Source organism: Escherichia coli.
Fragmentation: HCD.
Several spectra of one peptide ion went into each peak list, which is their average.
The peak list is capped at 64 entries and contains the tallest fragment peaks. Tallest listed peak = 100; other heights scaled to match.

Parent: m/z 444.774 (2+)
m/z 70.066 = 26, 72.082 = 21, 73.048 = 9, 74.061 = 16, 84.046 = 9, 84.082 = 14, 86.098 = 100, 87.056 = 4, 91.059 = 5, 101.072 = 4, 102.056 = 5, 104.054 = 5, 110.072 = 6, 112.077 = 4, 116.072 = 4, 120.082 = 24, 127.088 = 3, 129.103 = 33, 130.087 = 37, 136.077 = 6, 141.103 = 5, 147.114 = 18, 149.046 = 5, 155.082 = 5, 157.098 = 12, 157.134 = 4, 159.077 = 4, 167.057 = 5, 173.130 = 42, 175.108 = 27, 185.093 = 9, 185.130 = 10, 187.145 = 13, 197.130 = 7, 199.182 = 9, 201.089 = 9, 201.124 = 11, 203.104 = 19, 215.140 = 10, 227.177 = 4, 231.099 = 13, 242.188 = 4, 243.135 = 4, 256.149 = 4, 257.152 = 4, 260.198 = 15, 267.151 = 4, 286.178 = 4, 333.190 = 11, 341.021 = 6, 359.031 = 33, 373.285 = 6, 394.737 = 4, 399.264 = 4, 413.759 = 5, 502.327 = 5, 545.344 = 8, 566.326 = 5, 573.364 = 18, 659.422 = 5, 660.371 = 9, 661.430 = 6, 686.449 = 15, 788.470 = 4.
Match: TTLAEILK
Estimated probability: 0.99
Alternatives: none in contention
PTMs: none | Formula: C40H73N9O13 | Monoisotopic mass: 887.5328 Da | Bond coverage: 6 of 7 | Protein: UPF0597 protein YhaM (yhaM, P42626) | Position in protein: 184-191 | Protein's organism: Escherichia coli | Stretches of unproven order: none
Fragment matches:
m/z 86.098: immonium L/I
m/z 130.087: y1-NH3
m/z 129.103: y1-H2O
m/z 175.108: a2
m/z 203.104: b2
m/z 147.114: y1
m/z 573.364: y5
m/z 74.061: a1
m/z 686.449: y6
m/z 260.198: y2
m/z 84.082: immonium K-NH3
m/z 185.093: b2-H2O
m/z 84.046: immonium E-H2O
m/z 373.285: y3
m/z 102.056: immonium E
m/z 502.327: y4
m/z 242.188: y2-H2O
m/z 286.178: int. TLA